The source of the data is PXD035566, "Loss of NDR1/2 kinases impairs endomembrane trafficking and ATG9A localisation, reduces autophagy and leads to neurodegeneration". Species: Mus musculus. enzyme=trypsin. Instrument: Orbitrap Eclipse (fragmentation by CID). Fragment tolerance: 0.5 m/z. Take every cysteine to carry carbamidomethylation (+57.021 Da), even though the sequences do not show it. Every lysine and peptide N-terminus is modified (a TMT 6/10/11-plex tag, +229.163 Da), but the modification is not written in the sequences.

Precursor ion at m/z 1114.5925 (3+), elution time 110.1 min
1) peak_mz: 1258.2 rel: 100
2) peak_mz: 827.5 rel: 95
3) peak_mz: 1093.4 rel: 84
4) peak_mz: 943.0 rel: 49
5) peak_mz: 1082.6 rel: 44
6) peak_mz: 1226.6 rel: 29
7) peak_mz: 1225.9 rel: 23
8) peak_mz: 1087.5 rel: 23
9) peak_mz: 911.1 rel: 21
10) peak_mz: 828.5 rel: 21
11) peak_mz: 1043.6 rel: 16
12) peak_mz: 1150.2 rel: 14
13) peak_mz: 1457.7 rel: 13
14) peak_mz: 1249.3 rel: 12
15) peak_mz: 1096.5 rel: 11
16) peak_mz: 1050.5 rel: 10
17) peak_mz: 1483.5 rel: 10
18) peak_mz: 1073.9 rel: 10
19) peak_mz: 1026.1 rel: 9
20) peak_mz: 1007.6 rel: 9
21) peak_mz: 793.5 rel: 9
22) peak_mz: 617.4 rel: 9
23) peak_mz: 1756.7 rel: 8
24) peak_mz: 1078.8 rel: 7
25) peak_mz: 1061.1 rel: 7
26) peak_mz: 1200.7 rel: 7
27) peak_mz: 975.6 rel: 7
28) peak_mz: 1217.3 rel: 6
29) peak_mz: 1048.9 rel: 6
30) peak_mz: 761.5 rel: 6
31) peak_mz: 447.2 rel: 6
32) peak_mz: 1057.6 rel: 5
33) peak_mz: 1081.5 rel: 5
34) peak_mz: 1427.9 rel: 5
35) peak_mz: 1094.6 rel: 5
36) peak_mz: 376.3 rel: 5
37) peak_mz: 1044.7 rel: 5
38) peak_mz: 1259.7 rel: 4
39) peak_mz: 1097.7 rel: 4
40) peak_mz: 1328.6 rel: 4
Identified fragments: 376.3 -> y1 +K, 447.2 -> y2 +A, 617.4 -> y4 +GL, 827.5 -> y6 +PL, 1043.6 -> y8 +TD, 1457.7 -> y12, 1050.5 -> y19^2, 1093.4 -> y20^2 +S, 1057.6 -> b8, 793.5 -> b14^2, 943.0 -> b17^2 +PSD, 1007.6 -> b18^2 +E, 1150.2 -> b21^2 +TLA, 1200.7 -> b22^2 +T, 1258.2 -> b23^2 +D, 1096.5 -> y9-H2O, 1226.6 -> b10-NH3, 1048.9 -> b19-H2O^2, 1249.3 -> b23-H2O^2, 1483.5 -> y28^2 or b28^2, 828.5 -> y6+i, 1044.7 -> y8+i, 1097.7 -> y9-H2O+i
Possible sequences:
1. M[+15.9949]GPPGRESVSLAGTPSDETLATDPLGLAK (confidence 90%)
Modified residues: oxidation on M1; Theoretical neutral mass: 3340.7590 Da; Precursor error: -1.0 ppm; Share of listed intensity explained: 73%; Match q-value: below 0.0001; Order taken from the database: M1-S8, L11-T14, P15-D17, T19-A21, P24-L25, G26-L27